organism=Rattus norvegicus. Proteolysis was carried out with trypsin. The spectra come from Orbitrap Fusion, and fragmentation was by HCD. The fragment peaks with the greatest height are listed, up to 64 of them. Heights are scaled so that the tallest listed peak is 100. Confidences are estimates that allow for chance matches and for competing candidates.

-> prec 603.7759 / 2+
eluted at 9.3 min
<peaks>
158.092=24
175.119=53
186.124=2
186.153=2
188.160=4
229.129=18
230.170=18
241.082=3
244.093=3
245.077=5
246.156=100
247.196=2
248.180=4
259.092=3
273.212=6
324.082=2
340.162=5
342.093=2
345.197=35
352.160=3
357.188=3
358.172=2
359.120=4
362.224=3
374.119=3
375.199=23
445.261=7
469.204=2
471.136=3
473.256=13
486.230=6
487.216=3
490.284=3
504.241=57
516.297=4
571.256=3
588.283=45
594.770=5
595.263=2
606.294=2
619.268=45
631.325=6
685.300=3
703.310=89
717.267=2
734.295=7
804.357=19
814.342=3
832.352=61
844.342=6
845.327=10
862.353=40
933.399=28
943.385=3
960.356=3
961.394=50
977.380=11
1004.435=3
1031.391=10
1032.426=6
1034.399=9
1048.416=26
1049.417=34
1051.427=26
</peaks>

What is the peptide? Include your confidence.
[+229.1629]-DQDDEEAR
Match confidence: 99%

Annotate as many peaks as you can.
246.16 -> y2, 703.31 -> b4, 832.35 -> b5, 504.24 -> y4, 175.12 -> y1, 961.39 -> b6, 588.28 -> b3, 619.27 -> y5, 862.35 -> y7, 345.20 -> b1, 933.40 -> a6, 158.09 -> y1-NH3, 375.20 -> y3, 804.36 -> a5, 229.13 -> y2-NH3, 230.17 -> intact tag, 473.26 -> b2, 845.33 -> y7-NH3, 445.26 -> a2, 734.30 -> y6, 1032.43 -> b7, 844.34 -> y7-H2O, 486.23 -> y4-H2O, 245.08 -> int(DE), 594.77 -> precursor-H2O(2+), 359.12 -> int(QDD), 685.30 -> b4-H2O, 1004.44 -> a7, 241.08 -> int(EE-H2O), 943.39 -> b6-H2O, 374.12 -> int(DEE), 487.22 -> y4-NH3, 357.19 -> y3-H2O, 259.09 -> int(EE), 814.34 -> b5-H2O, 571.26 -> b3-NH3, 244.09 -> int(QD), 717.27 -> y6-NH3, 595.26 -> precursor-NH3(2+), 358.17 -> y3-NH3